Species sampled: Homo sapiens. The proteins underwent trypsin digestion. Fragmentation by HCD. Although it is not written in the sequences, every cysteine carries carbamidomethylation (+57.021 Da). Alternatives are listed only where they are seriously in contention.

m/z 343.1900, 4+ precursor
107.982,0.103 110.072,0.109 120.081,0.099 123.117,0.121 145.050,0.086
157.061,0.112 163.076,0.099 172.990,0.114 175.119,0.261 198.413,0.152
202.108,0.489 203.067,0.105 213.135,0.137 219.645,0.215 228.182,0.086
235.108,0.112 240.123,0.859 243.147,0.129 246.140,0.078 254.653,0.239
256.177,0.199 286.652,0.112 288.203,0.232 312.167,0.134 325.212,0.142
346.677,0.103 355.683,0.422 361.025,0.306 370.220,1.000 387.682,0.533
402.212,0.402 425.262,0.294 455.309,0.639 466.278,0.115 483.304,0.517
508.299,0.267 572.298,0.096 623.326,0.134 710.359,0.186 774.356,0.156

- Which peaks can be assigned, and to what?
  370.220 b(3), 455.309 a(4), 387.682 y(6)^2+, 483.304 b(4), 355.683 y(6)-CH4SO^2+, 425.262 y(3), 508.299 y(4)-CH4SO, 175.119 y(1), 254.653 y(4)-CH4SO^2+, 288.203 y(2), 256.177 b(2), 710.359 y(6)-CH4SO, 774.356 y(6), 213.135 y(3)^2+, 623.326 y(5)-CH4SO, 466.278 b(4)-NH3, 286.652 y(4)^2+, 110.072 imm. H, 203.067 internal SD, 120.081 b(2)-NH3^2+, 572.298 y(4), 228.182 a(2)

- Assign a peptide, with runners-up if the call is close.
  RVNILSDM(+15.99)HLR [confident]

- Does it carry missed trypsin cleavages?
  Cleavage was missed after R1, for a total of 1.

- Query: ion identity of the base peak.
  Ion b(3) is the peak at m/z 370.220: the first 3 residues (RVN), charge 1+.